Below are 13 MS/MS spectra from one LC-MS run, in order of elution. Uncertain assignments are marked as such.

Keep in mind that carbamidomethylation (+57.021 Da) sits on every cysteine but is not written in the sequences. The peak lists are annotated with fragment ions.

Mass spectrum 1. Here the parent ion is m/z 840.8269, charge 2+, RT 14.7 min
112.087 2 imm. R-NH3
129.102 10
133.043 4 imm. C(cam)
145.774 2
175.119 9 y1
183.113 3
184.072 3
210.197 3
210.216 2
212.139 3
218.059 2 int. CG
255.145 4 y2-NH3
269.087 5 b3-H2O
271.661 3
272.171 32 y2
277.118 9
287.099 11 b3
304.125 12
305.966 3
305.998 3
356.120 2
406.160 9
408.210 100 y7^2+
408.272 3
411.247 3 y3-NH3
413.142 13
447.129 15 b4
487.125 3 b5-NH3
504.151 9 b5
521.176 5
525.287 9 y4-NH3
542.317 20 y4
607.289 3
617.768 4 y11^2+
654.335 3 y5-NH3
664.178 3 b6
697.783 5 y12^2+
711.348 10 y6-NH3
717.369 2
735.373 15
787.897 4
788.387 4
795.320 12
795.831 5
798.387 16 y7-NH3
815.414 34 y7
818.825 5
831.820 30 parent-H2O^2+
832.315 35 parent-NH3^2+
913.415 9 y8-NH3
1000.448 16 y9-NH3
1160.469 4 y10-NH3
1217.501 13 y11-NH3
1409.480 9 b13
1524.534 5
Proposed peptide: [Formyl]-GSNCGCSDSGENRPR - 0.90
Theoretical neutral mass: 1679.6376 Da
Observed mass: 1679.639 Da

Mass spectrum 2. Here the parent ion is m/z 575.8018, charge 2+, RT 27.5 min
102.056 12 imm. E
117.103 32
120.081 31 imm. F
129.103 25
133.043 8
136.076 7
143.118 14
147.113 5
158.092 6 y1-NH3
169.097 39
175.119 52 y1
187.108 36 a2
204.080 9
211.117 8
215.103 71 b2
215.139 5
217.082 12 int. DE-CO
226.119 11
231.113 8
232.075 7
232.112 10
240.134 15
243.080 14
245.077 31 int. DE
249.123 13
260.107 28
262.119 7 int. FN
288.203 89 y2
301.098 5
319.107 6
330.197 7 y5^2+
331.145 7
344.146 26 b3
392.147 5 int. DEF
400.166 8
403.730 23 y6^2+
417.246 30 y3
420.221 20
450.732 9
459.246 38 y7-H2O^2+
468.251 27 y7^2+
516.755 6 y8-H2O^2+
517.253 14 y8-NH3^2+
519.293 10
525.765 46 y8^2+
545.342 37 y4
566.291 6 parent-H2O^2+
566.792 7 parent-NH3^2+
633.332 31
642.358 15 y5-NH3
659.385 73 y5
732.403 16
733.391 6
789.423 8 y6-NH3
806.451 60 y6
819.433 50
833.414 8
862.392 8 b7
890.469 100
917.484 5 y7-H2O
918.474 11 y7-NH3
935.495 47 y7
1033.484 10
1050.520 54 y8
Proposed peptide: VDEFNKEIR as its M+1 isotope - 0.99
Theoretical neutral mass: 1148.5826 Da
Observed mass: 1149.589 Da (M+1 peak)

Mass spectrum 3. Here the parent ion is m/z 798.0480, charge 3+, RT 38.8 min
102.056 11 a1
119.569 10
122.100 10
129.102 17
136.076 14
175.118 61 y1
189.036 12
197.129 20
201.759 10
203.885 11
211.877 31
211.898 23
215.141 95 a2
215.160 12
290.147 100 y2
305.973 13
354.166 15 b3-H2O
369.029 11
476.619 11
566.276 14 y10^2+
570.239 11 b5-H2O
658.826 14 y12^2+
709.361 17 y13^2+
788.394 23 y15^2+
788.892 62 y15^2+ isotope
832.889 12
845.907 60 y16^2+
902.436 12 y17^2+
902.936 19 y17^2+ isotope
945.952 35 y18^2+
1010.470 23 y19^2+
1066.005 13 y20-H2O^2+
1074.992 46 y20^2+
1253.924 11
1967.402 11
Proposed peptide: EIEESIDSATGKTPDRISGDDR as its M+1 isotope - 0.99
Theoretical neutral mass: 2390.1197 Da
Observed mass: 2391.122 Da (M+1 peak)

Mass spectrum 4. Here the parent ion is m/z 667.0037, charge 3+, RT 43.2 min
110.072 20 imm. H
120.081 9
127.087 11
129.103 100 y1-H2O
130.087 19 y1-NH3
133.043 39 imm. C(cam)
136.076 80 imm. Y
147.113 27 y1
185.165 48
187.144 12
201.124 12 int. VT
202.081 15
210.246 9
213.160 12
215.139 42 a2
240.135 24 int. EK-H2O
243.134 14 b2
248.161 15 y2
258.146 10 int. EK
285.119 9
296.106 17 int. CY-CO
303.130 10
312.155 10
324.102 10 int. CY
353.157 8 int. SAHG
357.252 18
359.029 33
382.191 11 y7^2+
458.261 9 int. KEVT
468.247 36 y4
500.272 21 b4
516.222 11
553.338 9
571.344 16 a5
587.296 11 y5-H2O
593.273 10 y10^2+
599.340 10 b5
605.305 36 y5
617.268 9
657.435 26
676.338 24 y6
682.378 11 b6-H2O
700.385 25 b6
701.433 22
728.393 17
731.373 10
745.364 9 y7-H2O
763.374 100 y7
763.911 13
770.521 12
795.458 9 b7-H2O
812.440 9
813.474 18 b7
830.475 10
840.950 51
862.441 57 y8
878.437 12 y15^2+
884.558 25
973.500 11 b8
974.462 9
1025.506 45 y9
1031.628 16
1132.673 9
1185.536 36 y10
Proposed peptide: LEKEVTICYVSAHGYTK as its M+1 isotope - 0.99
Theoretical neutral mass: 1996.9928 Da
Observed mass: 1997.989 Da (M+1 peak)

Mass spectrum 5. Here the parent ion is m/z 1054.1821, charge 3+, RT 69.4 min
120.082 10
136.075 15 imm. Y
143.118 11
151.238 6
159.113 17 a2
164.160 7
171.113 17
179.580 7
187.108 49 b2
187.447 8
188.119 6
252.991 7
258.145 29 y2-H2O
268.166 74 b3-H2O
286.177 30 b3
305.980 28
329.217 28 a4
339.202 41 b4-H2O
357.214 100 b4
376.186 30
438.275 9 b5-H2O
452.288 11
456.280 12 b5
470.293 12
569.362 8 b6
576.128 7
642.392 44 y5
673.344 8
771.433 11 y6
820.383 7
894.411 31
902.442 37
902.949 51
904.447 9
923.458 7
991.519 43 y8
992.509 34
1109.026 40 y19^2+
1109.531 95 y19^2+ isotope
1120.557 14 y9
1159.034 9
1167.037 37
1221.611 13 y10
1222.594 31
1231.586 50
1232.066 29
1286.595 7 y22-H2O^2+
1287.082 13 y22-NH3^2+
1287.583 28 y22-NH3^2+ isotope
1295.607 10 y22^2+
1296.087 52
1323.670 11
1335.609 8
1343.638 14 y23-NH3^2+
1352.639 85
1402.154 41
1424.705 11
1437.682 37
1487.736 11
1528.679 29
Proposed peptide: VSVAVLEEN[Deamidated]GRSAMQYTTTEGYEPLREK as its M+2 isotope - 0.90
Theoretical neutral mass: 3157.5238 Da
Observed mass: 3159.524 Da (M+2 peak)

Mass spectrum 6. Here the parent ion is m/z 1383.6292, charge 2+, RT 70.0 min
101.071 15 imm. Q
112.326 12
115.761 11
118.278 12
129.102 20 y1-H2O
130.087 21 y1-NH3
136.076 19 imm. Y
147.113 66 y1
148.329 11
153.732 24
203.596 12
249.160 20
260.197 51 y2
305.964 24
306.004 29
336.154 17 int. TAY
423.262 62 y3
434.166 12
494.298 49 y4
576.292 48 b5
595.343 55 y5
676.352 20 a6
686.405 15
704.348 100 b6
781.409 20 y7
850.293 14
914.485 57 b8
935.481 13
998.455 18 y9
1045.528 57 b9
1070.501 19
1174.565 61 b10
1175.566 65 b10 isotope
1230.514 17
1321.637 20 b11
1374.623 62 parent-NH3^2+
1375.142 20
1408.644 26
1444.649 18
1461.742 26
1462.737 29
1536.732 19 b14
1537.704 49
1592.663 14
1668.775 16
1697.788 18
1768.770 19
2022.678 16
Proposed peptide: GSQFRQPLMEFSGACAGCGETAYIK as its M+1 isotope - 0.99
Theoretical neutral mass: 2764.2407 Da
Observed mass: 2765.244 Da (M+1 peak)

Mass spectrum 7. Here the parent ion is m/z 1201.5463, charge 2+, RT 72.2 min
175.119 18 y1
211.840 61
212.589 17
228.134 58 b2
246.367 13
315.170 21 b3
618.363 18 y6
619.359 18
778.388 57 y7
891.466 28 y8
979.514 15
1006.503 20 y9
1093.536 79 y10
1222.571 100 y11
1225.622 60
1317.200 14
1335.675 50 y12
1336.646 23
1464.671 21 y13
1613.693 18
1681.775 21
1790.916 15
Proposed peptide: VQSEYNSEEIESDICSATAIR as its M+1 isotope - 0.98
Theoretical neutral mass: 2400.0751 Da
Observed mass: 2401.078 Da (M+1 peak)

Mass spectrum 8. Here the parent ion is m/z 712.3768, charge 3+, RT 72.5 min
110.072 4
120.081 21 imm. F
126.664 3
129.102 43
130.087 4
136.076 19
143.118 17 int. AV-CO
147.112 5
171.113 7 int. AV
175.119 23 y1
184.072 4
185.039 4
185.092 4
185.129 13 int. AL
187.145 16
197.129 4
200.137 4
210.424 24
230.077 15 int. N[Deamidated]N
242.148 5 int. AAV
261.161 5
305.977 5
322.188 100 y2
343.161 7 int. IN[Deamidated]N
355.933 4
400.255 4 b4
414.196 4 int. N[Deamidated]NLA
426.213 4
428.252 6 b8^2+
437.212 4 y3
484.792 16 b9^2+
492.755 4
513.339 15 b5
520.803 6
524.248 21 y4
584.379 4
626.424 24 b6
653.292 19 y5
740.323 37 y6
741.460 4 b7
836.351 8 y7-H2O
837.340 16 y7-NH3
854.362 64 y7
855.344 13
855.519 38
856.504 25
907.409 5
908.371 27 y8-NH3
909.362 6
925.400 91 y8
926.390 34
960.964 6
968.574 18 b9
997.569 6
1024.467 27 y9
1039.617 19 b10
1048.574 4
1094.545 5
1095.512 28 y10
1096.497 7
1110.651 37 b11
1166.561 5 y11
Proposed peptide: KVTALIN[Deamidated]NLAAVANSESDFR as its M+1 isotope - 0.80; else KVTALINN[Deamidated]LAAVANSESDFR as its M+1 isotope - 0.10
Observed mass: 2134.109 Da (M+1 peak)

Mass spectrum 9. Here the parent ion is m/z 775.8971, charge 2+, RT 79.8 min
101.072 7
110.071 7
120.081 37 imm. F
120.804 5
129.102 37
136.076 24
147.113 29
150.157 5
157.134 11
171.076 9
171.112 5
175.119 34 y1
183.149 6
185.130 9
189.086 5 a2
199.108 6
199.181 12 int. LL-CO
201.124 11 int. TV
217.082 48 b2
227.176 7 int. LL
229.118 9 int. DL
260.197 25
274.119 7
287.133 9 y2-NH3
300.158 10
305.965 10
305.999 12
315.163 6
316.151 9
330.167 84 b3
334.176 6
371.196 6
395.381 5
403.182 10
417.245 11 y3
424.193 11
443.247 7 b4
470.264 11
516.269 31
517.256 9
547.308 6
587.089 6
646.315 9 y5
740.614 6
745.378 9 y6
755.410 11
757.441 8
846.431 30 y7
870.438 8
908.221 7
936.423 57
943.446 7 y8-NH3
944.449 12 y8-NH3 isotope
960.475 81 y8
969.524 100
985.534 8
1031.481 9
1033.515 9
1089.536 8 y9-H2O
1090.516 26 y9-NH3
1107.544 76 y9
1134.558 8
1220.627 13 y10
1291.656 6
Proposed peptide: TDLLFNTVNDIER as its M+1 isotope - 0.99
Theoretical neutral mass: 1548.7784 Da
Observed mass: 1549.780 Da (M+1 peak)

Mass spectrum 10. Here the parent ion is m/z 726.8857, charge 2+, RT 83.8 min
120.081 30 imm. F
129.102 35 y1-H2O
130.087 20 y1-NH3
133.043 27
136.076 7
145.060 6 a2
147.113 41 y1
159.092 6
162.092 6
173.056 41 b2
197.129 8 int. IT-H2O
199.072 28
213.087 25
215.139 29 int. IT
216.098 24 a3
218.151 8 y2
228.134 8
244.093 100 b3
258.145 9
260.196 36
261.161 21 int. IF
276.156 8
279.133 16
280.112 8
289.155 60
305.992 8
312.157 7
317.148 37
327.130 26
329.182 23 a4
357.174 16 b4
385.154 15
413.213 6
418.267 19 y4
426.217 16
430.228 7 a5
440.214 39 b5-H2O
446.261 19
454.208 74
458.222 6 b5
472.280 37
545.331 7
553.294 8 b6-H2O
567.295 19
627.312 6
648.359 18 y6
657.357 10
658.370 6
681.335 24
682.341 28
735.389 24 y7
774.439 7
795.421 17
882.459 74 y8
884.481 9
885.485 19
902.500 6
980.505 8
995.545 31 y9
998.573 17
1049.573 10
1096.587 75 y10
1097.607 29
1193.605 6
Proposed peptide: N[Deamidated]GAITIFSTESIAK - 0.98
Theoretical neutral mass: 1451.7508 Da
Observed mass: 1451.757 Da

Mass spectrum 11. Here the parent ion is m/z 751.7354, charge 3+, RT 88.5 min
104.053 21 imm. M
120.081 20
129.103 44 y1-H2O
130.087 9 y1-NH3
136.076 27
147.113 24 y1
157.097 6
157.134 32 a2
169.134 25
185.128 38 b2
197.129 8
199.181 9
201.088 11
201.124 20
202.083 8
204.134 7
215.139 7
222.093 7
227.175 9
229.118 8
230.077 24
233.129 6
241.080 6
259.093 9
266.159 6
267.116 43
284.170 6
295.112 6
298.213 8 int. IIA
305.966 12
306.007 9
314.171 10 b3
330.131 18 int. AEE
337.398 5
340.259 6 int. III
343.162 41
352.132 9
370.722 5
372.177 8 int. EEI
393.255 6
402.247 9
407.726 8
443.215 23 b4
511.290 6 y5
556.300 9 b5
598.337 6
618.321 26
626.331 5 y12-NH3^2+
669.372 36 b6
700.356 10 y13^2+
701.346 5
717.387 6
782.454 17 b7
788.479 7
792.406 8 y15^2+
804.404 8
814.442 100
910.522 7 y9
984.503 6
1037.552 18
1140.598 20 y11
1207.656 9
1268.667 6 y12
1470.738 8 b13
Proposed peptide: LAEEIIIAMQTEQLGTGHAVK as its M+1 isotope - 0.99
Theoretical neutral mass: 2251.1882 Da
Observed mass: 2252.184 Da (M+1 peak)

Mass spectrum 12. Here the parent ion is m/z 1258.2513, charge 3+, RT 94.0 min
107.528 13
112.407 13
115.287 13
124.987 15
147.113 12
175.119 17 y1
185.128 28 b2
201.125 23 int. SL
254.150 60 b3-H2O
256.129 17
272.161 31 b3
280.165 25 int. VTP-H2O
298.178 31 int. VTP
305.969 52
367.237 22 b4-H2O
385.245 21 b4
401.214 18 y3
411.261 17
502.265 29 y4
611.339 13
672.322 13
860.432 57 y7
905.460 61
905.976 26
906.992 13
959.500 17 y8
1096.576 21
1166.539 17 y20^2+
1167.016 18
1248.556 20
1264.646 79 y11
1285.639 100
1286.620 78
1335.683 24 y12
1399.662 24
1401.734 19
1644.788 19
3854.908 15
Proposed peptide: LASLVDESVDTFYSCNLCQSFAPAHVCVVTPER as its M+1 isotope - 0.55; else LASLVDESVDTFYSCN[Deamidated]LCQSFAPAHVCVVTPER - 0.25; else LASLVDESVDTFYSCNLCQ[Deamidated]SFAPAHVCVVTPER - 0.05
Observed mass: 3771.732 Da (M+1 peak)

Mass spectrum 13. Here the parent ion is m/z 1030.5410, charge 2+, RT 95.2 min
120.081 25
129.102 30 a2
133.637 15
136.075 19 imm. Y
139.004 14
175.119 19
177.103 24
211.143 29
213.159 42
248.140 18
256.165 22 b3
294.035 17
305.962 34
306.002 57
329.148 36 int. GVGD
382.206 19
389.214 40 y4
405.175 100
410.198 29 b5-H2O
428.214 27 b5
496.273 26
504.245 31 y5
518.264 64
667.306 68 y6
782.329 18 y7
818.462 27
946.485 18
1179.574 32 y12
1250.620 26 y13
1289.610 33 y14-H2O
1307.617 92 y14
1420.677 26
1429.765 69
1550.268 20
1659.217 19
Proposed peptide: VGVGDVIIGAAALAADYN[Deamidated]GANK - 0.90
Theoretical neutral mass: 2059.0586 Da
Observed mass: 2059.067 Da

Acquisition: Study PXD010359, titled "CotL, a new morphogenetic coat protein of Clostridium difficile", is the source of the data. Origin (species): Clostridioides difficile 630. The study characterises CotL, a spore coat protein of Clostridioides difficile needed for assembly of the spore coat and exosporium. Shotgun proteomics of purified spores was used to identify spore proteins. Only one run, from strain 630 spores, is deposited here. Sample details: strain: 630; material: spores; extract: total spore proteins, urea 8 M. The protease here was trypsin. Data were collected with HCD fragmentation on Q Exactive HF.